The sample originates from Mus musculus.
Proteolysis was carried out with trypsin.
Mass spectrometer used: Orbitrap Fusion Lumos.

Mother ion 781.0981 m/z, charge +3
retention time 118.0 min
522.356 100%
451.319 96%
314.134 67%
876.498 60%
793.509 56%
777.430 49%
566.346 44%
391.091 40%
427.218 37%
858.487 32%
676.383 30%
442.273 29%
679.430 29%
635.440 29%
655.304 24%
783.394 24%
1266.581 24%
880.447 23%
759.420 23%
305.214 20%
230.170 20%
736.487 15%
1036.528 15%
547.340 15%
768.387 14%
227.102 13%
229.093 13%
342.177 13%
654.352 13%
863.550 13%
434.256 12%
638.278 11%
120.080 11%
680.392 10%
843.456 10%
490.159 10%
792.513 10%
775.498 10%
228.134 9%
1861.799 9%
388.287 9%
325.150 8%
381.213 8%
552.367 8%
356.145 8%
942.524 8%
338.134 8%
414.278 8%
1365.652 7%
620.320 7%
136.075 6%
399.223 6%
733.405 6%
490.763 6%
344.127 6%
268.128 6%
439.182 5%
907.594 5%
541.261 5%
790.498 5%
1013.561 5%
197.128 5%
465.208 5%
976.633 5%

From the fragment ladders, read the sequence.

Charge 3+ and m/z 781.0981 put the neutral mass of the precursor at 2340.272 Da.

y series (read from the C-terminus; start 19.018, water plus a proton):
y1 451.319: +432.301 = K(+304.21)
y2 566.346: +115.027 = D
y3 679.430: +113.084 = L/I
y4 792.513: +113.083 = L/I
y5 863.550: +71.037 = A
y6 976.633: +113.083 = L/I
Gap from the last y ion to MH+: 1364.65 = residues not identified by this step

b ions read from the N-terminal end; the starting point is a proton (1.007):
b1 434.256: +433.249 = E with the terminal +304.21
b2 547.340: +113.084 = L/I
b3 676.383: +129.043 = E
b4 777.430: +101.047 = T
b5 876.498: +99.068 = V
b6 1036.528: +160.030 = C(+57.02)
b8 1266.581: +230.053 = perhaps D + D
b9 1365.652: +99.071 = V

Combined: [+304.2071]-ELETVC[+57.0215]{230.053}VLALLDK[+304.2071]. These steps give only the mass of each gap. Read L as L or I.

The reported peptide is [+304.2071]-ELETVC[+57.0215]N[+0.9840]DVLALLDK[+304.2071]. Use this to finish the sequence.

- N[+0.9840]D: calculated 230.054, observed 230.053
The whole peptide comes to 2340.274 Da, against 2340.272 measured.

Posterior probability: 0.95
Fragment ions:
| m/z | ion |
|---|---|
| 451.319 | y1 |
| 566.346 | y2 |
| 679.430 | y3 |
| 792.513 | y4 |
| 863.550 | y5 |
| 976.633 | y6 |
| 434.256 | b1 |
| 547.340 | b2 |
| 676.383 | b3 |
| 777.430 | b4 |
| 876.498 | b5 |
| 1036.528 | b6 |
| 1266.581 | b8 |
| 1365.652 | b9 |
| 759.420 | b4-H2O |
| 858.487 | b5-H2O |
| 391.091 | internal C[+57.0215]N[+0.9840]D |
| 399.223 | internal DVLA |
| 490.159 | internal VC[+57.0215]N[+0.9840]D |
| 305.214 | intact tag |